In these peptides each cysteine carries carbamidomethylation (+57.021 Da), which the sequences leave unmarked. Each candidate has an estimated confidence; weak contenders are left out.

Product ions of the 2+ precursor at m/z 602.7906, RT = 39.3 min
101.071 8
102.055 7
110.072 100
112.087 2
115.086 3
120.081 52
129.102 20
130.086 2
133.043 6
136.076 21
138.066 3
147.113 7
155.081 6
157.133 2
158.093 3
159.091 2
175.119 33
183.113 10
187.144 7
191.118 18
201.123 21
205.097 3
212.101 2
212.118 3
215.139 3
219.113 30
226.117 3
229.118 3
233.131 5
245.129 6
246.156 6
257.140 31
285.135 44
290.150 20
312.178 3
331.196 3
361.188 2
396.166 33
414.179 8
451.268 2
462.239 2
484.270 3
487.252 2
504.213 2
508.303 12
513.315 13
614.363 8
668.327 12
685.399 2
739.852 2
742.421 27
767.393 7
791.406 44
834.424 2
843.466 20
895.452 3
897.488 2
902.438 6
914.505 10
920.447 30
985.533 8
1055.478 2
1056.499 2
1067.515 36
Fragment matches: 175.119 y1, 451.268 y3, 791.406 y6, 920.447 y7, 1067.515 y8, 285.135 b2, 414.179 b3, 158.093 y1-NH3, 902.438 y7-H2O, 396.166 b3-H2O, 257.140 a2, 504.213 int PNEY, 102.055 imm. E, 110.072 imm. H, 112.087 imm. R-NH3, 120.081 imm. F, 136.076 imm. Y
Ranking: {"HFEPNEYIR": "99%"}
Mods: none
Chemical formula: C55H77N15O16
Share of listed intensity explained: 57%
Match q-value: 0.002
Source protein: Aconitate hydratase, mitochondrial (ACO2, A0ABI8ADN6)
Organism: Felis catus
Precursor neutral mass: 1203.567 Da
Peptide ends: one end was not made by the enzyme
Order not shown by the fragments: P4-E6, Y7-I8

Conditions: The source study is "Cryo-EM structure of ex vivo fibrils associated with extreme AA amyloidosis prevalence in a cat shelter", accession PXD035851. Origin (species): Felis catus. Kidney amyloid fibrils extracted by collagenase digestion, Tris-EDTA homogenisation and water extraction; urea/DTT solubilised, alkylated, trypsin digested, C18 cleanup; nanoLC C18 70 min gradient, Q Exactive positive mode, top-10 HCD DDA. Experimental condition: strain: domestic short hair; material: kidney; health: AA amyloidosis with renal failure; setting: animal shelter. Enzyme used for proteolysis: trypsin. Note that the data were acquired on Q Exactive with HCD fragmentation.